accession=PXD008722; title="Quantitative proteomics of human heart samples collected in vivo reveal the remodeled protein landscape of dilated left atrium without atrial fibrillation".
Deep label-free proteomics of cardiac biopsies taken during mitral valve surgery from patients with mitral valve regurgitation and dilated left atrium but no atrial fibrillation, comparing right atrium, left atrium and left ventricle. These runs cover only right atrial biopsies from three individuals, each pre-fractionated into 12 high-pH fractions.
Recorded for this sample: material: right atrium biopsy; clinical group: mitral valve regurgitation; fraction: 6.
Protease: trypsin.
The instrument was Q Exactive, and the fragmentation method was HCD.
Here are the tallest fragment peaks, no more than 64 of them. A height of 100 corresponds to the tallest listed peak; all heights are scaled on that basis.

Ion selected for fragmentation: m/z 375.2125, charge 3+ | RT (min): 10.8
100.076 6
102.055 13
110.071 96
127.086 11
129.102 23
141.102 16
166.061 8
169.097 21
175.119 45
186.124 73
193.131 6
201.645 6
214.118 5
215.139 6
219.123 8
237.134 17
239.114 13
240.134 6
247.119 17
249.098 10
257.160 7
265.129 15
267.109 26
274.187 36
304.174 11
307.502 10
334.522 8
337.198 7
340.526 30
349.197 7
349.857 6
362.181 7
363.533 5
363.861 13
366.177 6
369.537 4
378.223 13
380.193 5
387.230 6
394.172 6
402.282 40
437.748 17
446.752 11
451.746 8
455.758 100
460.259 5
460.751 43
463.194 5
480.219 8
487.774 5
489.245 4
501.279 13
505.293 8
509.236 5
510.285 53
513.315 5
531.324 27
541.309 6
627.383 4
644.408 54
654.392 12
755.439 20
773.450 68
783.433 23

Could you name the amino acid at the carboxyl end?
Arginine (R)

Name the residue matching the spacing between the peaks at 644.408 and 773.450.
Gap 129.042: glutamate (E), residue mass 129.043.

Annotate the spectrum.
immonium E (102.06), immonium H (110.07), y1 (175.12), a2 (186.12), y3-NH3^2 (193.13), y3^2 (201.65), b2 (214.12), int VH (237.13), int HE-CO (239.11), int HE-H2O (249.10), y2-NH3 (257.16), int HE (267.11), y2 (274.19), y7^3 (304.17), y8^3 (337.20), int HEL-H2O (362.18), int VHE (366.18), precursor-NH3^3 (369.54), y6-H2O^2 (378.22), int HEL (380.19), y6^2 (387.23), y3 (402.28), y7-H2O^2 (446.75), y7^2 (455.76), b4-NH3 (463.19), b4 (480.22), y8^2 (505.29), int HELE (509.24), y4-H2O (513.32), y4 (531.32), y5-NH3 (627.38), y5 (644.41), y6-H2O (755.44), y6 (773.45)

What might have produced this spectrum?
  NVHELEKVR, 0.99